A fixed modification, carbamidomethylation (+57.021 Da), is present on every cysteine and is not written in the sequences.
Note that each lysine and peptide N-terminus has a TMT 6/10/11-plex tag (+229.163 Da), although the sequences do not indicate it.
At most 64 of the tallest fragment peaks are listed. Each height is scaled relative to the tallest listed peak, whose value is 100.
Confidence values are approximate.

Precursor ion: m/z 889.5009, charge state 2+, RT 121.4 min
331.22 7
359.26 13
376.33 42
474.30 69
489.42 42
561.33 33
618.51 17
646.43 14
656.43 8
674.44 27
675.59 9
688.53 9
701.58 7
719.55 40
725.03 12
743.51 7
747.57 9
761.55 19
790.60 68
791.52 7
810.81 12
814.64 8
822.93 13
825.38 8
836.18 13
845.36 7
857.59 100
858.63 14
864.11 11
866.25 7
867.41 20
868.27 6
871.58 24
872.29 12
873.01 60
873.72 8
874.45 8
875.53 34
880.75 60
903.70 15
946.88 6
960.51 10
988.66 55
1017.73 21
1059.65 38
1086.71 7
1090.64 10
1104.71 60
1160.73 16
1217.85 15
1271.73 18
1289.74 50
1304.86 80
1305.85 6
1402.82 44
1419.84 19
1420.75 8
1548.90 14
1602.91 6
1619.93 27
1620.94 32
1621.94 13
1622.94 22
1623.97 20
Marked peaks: 376.33 y1 +K | 489.42 y2 +I | 618.51 y3 +E | 719.55 y4 +T | 790.60 y5 +A | 903.70 y6 +I | 1017.73 y7 +N | 1104.71 y8 +S | 1217.85 y9 +I | 1304.86 y10 +S | 1419.84 y11 +D | 359.26 b1 +E | 474.30 b2 +D | 561.33 b3 +S | 674.44 b4 +I | 761.55 b5 +S | 875.53 b6 +N | 988.66 b7 +I | 1059.65 b8 +A | 1160.73 b9 +T | 1289.74 b10 +E | 1402.82 b11 +I | 701.58 y4-H2O | 1086.71 y8-H2O | 656.43 b4-H2O | 743.51 b5-H2O | 857.59 b6-H2O | 1271.73 b10-H2O | 331.22 a1 | 646.43 a4 | 880.75 p-H2O^2 | 675.59 b4 isotope | 791.52 y5 isotope | 858.63 b6-H2O isotope | 1305.85 y10 isotope | 1420.75 y11 isotope
Peptide matches:
1) EDSISNIATEIK | secure
Chemical formula: C71[13C]8H134N16[15N]2O27
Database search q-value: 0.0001
Measured neutral mass: 1776.987 Da
Order not shown by the fragments: none

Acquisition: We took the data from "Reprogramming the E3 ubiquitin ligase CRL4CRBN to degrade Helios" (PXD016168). Species of origin: Homo sapiens. Urea lysis, reduction/alkylation, methanol/chloroform precipitation, LysC/trypsin digestion, TMT 11-plex labelling, high-pH reversed-phase fractionation into 24 pooled fractions; nanoLC 190 min gradient on Orbitrap Fusion Lumos. Recorded for this sample: run type: fraction series; strain: Jurkat; material: cells; health: T-cell acute lymphoblastic leukemia cell line; time: 4 hours; tmt channels: vehicle (DMSO) x3, ALV1 1 µM, ALV2 1 µM; fraction: 17. Protease for the digest: trypsin. Acquired on Orbitrap Fusion Lumos with CID. Fragments were measured at unit resolution, so match them within 0.5 m/z.